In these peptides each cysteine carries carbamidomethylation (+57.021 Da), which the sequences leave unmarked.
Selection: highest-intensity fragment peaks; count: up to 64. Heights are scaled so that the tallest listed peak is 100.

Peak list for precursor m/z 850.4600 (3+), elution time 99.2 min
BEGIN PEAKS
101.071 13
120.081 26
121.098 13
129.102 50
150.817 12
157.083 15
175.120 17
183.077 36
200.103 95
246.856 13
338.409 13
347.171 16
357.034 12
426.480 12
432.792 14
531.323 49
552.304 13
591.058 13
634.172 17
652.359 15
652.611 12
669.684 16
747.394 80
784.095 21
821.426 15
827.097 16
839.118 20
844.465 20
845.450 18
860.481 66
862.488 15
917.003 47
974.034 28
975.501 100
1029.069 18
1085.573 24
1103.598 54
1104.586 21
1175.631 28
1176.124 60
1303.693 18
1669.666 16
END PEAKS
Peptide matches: {"AQFEQLKDGKTTVKDLSELGSVR": "99%"}
PTMs: none | Elemental formula: C110H185N31O38 | Theoretical neutral mass: 2548.3497 Da | Intensity explained: 64% | Organism: Homo sapiens | Order taken from the database: A1-Q2, E4-L6, D8-T11, T12-V13, S17-E18, L19-V22
Peak assignments:
101.071 imm Q
120.081 imm F
175.120 y1
183.077 b2-NH3
200.103 b2
347.171 b3
531.323 y5
552.304 y10 2+
652.359 y12 2+
747.394 y7
845.450 b7
860.481 y8
917.003 y17 2+
975.501 y9
1029.069 y19-NH3 2+
1103.598 y10
1175.631 y21 2+
1176.124 y21 2+ isotope

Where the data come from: Organism: Homo sapiens. Sample conditions: material: peripheral blood mononuclear cells; treatment: inflammatory stimulation plus dexamethasone; extract: nuclear proteins; method: Q Exactive LC-MS/MS. Proteolytic enzyme: trypsin. MS2 fragmentation method: HCD.